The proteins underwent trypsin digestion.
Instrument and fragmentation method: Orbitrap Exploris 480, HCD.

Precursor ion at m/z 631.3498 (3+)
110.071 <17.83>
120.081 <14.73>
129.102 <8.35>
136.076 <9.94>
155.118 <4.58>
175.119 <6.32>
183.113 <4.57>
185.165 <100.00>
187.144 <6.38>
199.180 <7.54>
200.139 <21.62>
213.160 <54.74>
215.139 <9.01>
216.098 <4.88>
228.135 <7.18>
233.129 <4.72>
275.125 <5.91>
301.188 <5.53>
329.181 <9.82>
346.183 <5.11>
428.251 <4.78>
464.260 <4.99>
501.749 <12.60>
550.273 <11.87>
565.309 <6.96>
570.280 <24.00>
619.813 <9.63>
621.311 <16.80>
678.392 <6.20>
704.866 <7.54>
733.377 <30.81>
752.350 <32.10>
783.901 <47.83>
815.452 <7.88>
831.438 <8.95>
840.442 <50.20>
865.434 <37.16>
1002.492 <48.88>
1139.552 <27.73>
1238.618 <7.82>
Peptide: VILTGGIVHHLMAGFGGGR
ID confidence: very strong, 99%
Other candidates: none found
Mods: none; Formula: C85H138N26O21S; Explained intensity: 86%; Backbone bonds with an ion: 13 of 18; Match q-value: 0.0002; Precursor neutral mass: 1891.028 Da
Annotation:
110.071 <17.83> Imm-H
120.081 <14.73> Imm-F
129.102 <8.35> ?
136.076 <9.94> ?
155.118 <4.58> ?
175.119 <6.32> y1
183.113 <4.57> ?
185.165 <100.00> a2
187.144 <6.38> internal LT-28
199.180 <7.54> ?
200.139 <21.62> ?
213.160 <54.74> b2
215.139 <9.01> internal LT
216.098 <4.88> internal TGG
228.135 <7.18> internal GGI
233.129 <4.72> ?
275.125 <5.91> internal HH
301.188 <5.53> ?
329.181 <9.82> internal LTGG
346.183 <5.11> y4
428.251 <4.78> ?
464.260 <4.99> ?
501.749 <12.60> y10^2
550.273 <11.87> y6
565.309 <6.96> ?
570.280 <24.00> y11^2
619.813 <9.63> y12^2
621.311 <16.80> y7
678.392 <6.20> ?
704.866 <7.54> y14^2
733.377 <30.81> y15^2
752.350 <32.10> y8
783.901 <47.83> y16^2
815.452 <7.88> ?
831.438 <8.95> y17-18^2
840.442 <50.20> y17^2
865.434 <37.16> y9
1002.492 <48.88> y10
1139.552 <27.73> y11
1238.618 <7.82> y12